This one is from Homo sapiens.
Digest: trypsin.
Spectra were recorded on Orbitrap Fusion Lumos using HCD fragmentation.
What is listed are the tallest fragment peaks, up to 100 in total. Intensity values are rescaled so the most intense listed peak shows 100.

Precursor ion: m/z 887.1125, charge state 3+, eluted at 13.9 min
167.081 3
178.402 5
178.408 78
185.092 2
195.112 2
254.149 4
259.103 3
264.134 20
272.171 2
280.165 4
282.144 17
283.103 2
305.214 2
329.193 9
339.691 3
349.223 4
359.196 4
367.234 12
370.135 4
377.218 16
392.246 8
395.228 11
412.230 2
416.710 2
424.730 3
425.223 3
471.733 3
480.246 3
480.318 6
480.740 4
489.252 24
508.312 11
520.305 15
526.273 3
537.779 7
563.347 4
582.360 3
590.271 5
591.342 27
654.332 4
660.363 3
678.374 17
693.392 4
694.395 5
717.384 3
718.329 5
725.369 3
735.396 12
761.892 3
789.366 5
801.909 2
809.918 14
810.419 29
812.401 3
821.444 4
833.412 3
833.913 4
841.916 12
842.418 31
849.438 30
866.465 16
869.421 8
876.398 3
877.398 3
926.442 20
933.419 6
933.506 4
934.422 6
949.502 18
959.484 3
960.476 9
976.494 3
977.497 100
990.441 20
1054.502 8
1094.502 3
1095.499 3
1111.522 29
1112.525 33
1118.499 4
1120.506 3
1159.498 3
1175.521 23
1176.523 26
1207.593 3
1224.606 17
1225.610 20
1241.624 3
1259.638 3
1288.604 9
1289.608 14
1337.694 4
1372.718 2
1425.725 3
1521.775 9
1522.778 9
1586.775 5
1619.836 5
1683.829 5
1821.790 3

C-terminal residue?
Arginine, i.e. R.

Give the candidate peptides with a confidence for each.
[TMTpro]-SQASGNQPPSILGQGGSAQNM[Oxidation]GPR - 99%

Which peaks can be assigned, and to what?
- 259.103: internal-SGN
- 264.134: internal-PPS-H2O
- 272.171: y2+
- 282.144: internal-PPS
- 305.214: intact tag
- 329.193: y3+
- 392.246: b1+
- 395.228: internal-PPSI
- 412.230: y4-CH4SO+
- 508.312: internal-PPSIL
- 520.305: b2+
- 526.273: y5-CH4SO+
- 563.347: a3+
- 590.271: y5+
- 591.342: b3+
- 654.332: y6-CH4SO+
- 660.363: b4-H2O+
- 678.374: b4+
- 717.384: b5-H2O+
- 718.329: y6+
- 725.369: y7-CH4SO+
- 735.396: b5+
- 789.366: y7+
- 809.918: y17-CH4SO++
- 812.401: y8-CH4SO+
- 821.444: a6+
- 841.916: y17++
- 849.438: b6+
- 869.421: y9-CH4SO+
- 876.398: y8+
- 877.398: y8+ isotope
- 926.442: y10-CH4SO+
- 933.419: y9+
- 934.422: y9+ isotope
- 949.502: a7+
- 959.484: b7-H2O+
- 960.476: b7-NH3+
- 977.497: b7+
- 990.441: y10+
- 1054.502: y11-CH4SO+
- 1111.522: y12-CH4SO+
- 1112.525: y12-CH4SO+ isotope
- 1118.499: y11+
- 1175.521: y12+
- 1176.523: y12+ isotope
- 1224.606: y13-CH4SO+
- 1225.610: y13-CH4SO+ isotope
- 1288.604: y13+
- 1289.608: y13+ isotope
- 1337.694: y14-CH4SO+
- 1521.775: y16-CH4SO+
- 1522.778: y16-CH4SO+ isotope

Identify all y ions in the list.
y2, y3, y5, y6, y7, y8, y9, y10, y11, y12, y13 and y17.

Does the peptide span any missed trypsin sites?
No.

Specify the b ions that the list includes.
b1, b2, b3, b4, b5, b6 and b7.

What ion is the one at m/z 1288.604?
The peak at m/z 1288.604 comes from y13+, that is, the last 13 residues (LGQGGSAQNMGPR), charge 1+.